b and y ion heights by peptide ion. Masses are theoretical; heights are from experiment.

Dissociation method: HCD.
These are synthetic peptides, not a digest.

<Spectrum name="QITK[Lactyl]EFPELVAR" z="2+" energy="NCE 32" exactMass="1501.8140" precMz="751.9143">
<m_z>175.1190 242.1499 246.1561 342.7056 343.1976 345.2245 410.2160 458.3085 523.2637 631.3430 672.3563 684.4039 831.4723 960.5149 1160.6310 1261.6787 1374.7627</m_z>
<ab>674 999 130 65 211 358 48 41 36 111 112 860 740 725 235 577 91</ab>
<ion>"y1" "b2" "y2" "y6^2" "b3" "y3" "b6^2" "y4" "b8^2" "y10^2" "b5" "y6" "y7" "y8" "y9" "y10" "y11"</ion>
</Spectrum>

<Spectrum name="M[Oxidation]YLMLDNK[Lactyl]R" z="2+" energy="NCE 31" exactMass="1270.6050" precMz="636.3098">
<m_z>175.1190 311.1060 359.1981 424.1901 489.2780 555.2305 604.3049 717.3890 848.4294 897.3845 961.5135 1124.5769</m_z>
<ab>999 530 79 660 135 29 503 556 816 33 552 71</ab>
<ion>"y1" "b2" "y5^2" "b3" "y3" "b4" "y4" "y5" "y6" "b7" "y7" "y8"</ion>
</Spectrum>

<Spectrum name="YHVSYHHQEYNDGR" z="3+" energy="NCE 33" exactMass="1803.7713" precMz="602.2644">
<m_z>175.1190 232.1404 301.1295 400.1979 509.7205 578.2499 624.2736 703.2976 752.8318 753.3162 881.3748 1018.4337</m_z>
<ab>165 616 999 214 308 193 209 268 795 888 458 340</ab>
<ion>"y1" "y2" "b2" "b3" "y8^2" "y9^2" "y5" "y11^2" "y12^2" "y6" "y7" "y8"</ion>
</Spectrum>

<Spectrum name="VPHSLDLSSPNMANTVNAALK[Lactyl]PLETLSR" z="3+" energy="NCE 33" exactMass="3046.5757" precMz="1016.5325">
<m_z>175.1190 197.1284 262.1510 334.1874 375.2350 408.2347 476.2827 508.2928 534.3035 574.2908 605.3253 639.8110 649.3304 675.3295 718.4094 762.4145 782.8748 815.4622 849.4465 924.9491 936.4785 960.4677 1008.0331 1015.5782 1128.6624 1147.5742 1199.6995 1270.7366 1278.6147 1286.6575 1349.6519 1384.7794 1463.6947 1483.8479 1584.8955 1698.9385</m_z>
<ab>104 16 43 42 26 41 95 65 23 54 54 49 38 30 34 50 50 999 45 34 100 26 29 413 318 58 310 126 66 42 82 347 23 56 21 22</ab>
<ion>"y1" "b2" "y2" "b3" "y3" "y7^2" "y4" "y8^2" "b5" "b11^2" "y5" "b12^2" "b6" "b13^2" "y6" "b7" "b15^2" "y7" "b8" "b18^2" "b9" "b19^2" "y18^2" "y8" "y9" "b11" "y10" "y11" "b12" "b24^2" "b13" "y12" "b14" "y13" "y14" "y15"</ion>
</Spectrum>

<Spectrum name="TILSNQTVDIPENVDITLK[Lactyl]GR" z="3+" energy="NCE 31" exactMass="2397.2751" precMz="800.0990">
<m_z>175.1190 215.1390 232.1404 323.6978 328.2231 380.2398 432.2565 529.2980 545.3406 646.3882 657.3566 713.8986 759.4723 857.4727 874.4993 972.4996 973.5677 1084.0782 1085.5837 1087.6106 1182.6365 1216.6532 1311.6791 1313.7059 1425.7220 1426.7900 1524.7904 1541.8170 1741.9331 1853.9491</m_z>
<ab>71 404 294 3 99 8 237 41 285 578 443 20 345 72 999 230 180 9 78 285 6 96 3 401 4 1 9 23 3 1</ab>
<ion>"y1" "b2" "y2" "y5^2" "b3" "y6^2" "y3" "b5" "y4" "y5" "b6" "y12^2" "y6" "b8" "y7" "b9" "y8" "b19^2" "b10" "y9" "b11" "y10" "b12" "y11" "b13" "y12" "b14" "y13" "y15" "b17"</ion>
</Spectrum>

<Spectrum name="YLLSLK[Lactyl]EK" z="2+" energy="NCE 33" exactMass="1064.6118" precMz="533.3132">
<m_z>147.1128 276.1554 277.1547 476.2715 477.2708 589.3555 590.3548 676.3876 789.4716 790.4709 902.5557</m_z>
<ab>140 85 376 263 40 169 35 544 999 306 136</ab>
<ion>"y1" "y2" "b2" "y3" "b4" "y4" "b5" "y5" "y6" "b6" "y7"</ion>
</Spectrum>

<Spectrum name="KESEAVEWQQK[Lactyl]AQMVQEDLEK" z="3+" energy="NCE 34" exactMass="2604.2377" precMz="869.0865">
<m_z>147.1128 258.1448 276.1554 387.1874 504.2664 545.2566 633.3090 644.3250 708.3437 761.3676 773.3676 860.4360 959.4469 991.4765 1087.5055 1119.5350 1174.5574 1190.5721 1215.5641</m_z>
<ab>925 913 330 199 469 195 449 638 212 829 628 909 456 561 411 566 321 999 399</ab>
<ion>"y1" "b2" "y2" "b7^2" "y4" "b5" "y5" "b6" "b11^2" "y6" "b7" "y7" "b8" "y8" "b9" "y9" "y19^2" "y10" "b10"</ion>
</Spectrum>

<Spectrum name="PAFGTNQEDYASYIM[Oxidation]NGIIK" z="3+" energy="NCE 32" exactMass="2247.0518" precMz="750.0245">
<m_z>147.1128 169.0972 187.1441 260.1969 316.1656 373.1870 373.2809 430.3024 474.2347 544.3453 588.2776 644.8339 691.3807 716.3362 804.4648 845.3788 960.4058 966.9540 1054.5602 1123.4691 1125.5973 1194.5062 1281.5382 1403.6875 1660.7887</m_z>
<ab>546 202 100 122 221 63 16 74 85 116 69 57 345 113 497 77 508 999 221 145 68 41 29 45 13</ab>
<ion>"y1" "b2" "y3^2" "y2" "b3" "b4" "y3" "y4" "b5" "y5" "b6" "y11^2" "y6" "b7" "y7" "b8" "b9" "y17^2" "y9" "b10" "y10" "b11" "b12" "y12" "y14"</ion>
</Spectrum>

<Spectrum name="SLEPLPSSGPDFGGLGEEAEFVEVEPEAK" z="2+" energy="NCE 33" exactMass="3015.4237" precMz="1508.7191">
<m_z>147.1128 201.1234 218.1499 330.1660 427.2187 444.2453 573.2878 672.3563 801.3989 1176.5782 1247.6154</m_z>
<ab>64 354 234 128 173 999 253 165 343 115 140</ab>
<ion>"y1" "b2" "y2" "b3" "b4" "y4" "y5" "y6" "y7" "y10" "y11"</ion>
</Spectrum>